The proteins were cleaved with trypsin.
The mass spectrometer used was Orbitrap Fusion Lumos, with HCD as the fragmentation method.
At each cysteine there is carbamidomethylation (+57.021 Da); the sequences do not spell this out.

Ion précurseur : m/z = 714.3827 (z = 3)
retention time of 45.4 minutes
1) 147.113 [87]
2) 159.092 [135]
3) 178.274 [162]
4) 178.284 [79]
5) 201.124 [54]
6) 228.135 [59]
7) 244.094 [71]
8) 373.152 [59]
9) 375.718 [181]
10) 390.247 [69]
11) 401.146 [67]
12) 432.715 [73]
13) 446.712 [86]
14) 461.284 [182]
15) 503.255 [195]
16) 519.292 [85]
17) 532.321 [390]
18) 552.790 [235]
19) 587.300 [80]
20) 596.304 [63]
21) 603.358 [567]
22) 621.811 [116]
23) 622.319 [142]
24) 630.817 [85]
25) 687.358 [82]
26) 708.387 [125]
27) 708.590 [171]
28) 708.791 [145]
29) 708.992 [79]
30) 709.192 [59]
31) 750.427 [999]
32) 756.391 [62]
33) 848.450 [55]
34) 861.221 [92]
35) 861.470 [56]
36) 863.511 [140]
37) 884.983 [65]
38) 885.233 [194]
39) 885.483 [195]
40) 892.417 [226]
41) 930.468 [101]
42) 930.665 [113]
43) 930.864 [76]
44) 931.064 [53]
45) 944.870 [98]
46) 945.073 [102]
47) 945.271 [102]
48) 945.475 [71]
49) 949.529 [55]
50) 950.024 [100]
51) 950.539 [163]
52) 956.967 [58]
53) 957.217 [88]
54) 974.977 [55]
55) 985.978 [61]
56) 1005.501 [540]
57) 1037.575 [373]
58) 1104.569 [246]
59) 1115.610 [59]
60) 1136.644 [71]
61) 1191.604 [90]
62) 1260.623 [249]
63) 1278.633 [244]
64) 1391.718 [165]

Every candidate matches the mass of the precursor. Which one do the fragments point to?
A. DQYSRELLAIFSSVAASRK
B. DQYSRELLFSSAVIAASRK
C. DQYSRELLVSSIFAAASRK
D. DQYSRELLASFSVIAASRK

DQYSRELLVSSIFAAASRK, candidate C. b and y ions matched: 11 for A, 11 for B, 24 for C and 11 for D.

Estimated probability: 99%
What each peak is:
- y1, 147.113
- y3, 390.247
- y4, 461.284
- y5, 532.321
- y6, 603.358
- y7, 750.427
- y7 2+, 375.718
- y8, 863.511
- y9, 950.539
- y10, 1037.575
- y10 2+, 519.292
- y11, 1136.644
- y17 2+, 949.529
- b2, 244.094
- b7, 892.417
- b7 2+, 446.712
- b8, 1005.501
- b8 2+, 503.255
- b9, 1104.569
- b9 2+, 552.790
- b10, 1191.604
- b10 2+, 596.304
- b11, 1278.633
- b12, 1391.718
- b10-H2O 2+, 587.300
- b11-H2O, 1260.623
- b11-H2O 2+, 630.817
- b12-H2O 2+, 687.358
- prec-H2O 3+, 708.387
- internal-SI, 201.124
- y17 2+ 13C, 950.024